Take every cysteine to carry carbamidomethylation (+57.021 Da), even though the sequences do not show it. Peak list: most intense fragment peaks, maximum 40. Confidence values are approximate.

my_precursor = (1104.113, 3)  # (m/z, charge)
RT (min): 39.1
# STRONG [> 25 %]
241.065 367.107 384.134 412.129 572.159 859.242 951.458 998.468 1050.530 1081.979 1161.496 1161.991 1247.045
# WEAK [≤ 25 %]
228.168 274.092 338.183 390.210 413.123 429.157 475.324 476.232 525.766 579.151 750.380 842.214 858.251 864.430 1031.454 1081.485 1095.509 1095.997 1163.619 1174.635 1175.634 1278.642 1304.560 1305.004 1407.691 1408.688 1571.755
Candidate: CPGNCDNGLCTNSCEYEDLVSNCDSLKK picked at isotope +1 (75%); else CPGNCDNGLCTN(deam)SCEYEDLVSNCDSLKK (5%); else something unlisted (20%)
The extra dalton could be deamidation or an isotope peak.
Observed mass: 3309.317 Da (M+1 peak)
Peak assignments, taking the likeliest candidate: 951.458 y8; 572.159 b5-NH3; 412.129 b4-NH3; 1161.991 y19++ isotope; 1161.496 y19++; 1081.979 y18++ isotope; 1050.530 y9; 858.251 b8-NH3; 750.380 y6; 475.324 y4; 476.232 y8++; 429.157 b4; 864.430 y7; 1278.642 y11; 1163.619 y10; 1408.688 y12 isotope; 1081.485 y18++; 1407.691 y12; 525.766 y9++

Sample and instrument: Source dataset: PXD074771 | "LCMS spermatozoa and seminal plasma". This one is from Equus caballus. Digested with trypsin. Setup: Q Exactive HF, HCD.